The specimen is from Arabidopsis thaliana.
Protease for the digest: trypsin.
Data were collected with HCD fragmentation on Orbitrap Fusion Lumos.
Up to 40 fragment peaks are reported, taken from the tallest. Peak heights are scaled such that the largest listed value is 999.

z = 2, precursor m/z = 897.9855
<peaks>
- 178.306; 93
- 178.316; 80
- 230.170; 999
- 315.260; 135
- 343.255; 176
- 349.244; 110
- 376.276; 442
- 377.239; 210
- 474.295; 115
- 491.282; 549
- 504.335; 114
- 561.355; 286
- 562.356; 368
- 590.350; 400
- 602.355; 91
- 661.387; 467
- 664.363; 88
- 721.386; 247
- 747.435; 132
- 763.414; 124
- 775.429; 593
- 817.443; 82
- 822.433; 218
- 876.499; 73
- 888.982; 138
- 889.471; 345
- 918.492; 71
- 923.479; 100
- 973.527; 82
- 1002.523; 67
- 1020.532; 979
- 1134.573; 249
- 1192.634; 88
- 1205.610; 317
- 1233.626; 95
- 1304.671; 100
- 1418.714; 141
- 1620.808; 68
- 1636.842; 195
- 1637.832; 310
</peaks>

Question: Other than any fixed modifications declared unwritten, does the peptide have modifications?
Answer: Yes, it is modified: a TMT 6/10/11-plex tag on the N-terminus, carbamidomethylation on C10 and a TMT 6/10/11-plex tag on K12.

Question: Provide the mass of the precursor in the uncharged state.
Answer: Using (m/z − 1.00728) × 2, the mass is 1793.956 Da.

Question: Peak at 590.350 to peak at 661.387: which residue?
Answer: A difference of 71.037 is observed; it matches alanine (A), residue mass 71.037.

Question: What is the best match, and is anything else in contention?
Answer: (tmt)-FNVANPTTGC(cam)QK(tmt) (99%)

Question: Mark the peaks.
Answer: 230.170 -> whole tag, 1020.532 -> y7, 775.429 -> b5, 491.282 -> b2, 661.387 -> b4, 376.276 -> y1, 590.350 -> b3, 562.356 -> a3, 889.471 -> p-NH3++, 1205.610 -> y9, 1134.573 -> y8, 721.386 -> y4, 822.433 -> y5, 377.239 -> b1, 1418.714 -> y11, 888.982 -> p-H2O++, 747.435 -> a5, 504.335 -> y2, 349.244 -> a1, 1304.671 -> y10, 923.479 -> y6, 664.363 -> y3, 973.527 -> b7, 1002.523 -> y7-H2O
Probably co-isolated: (tmt)-IMQSQTLSDANK(tmt) (2+, m/z 897.50): 474.295 -> b2, 561.355 -> y3, 602.355 -> b3, 763.414 -> y5, 817.443 -> b5, 876.499 -> y6, 918.492 -> b6, 1192.634 -> y9, 1233.626 -> b9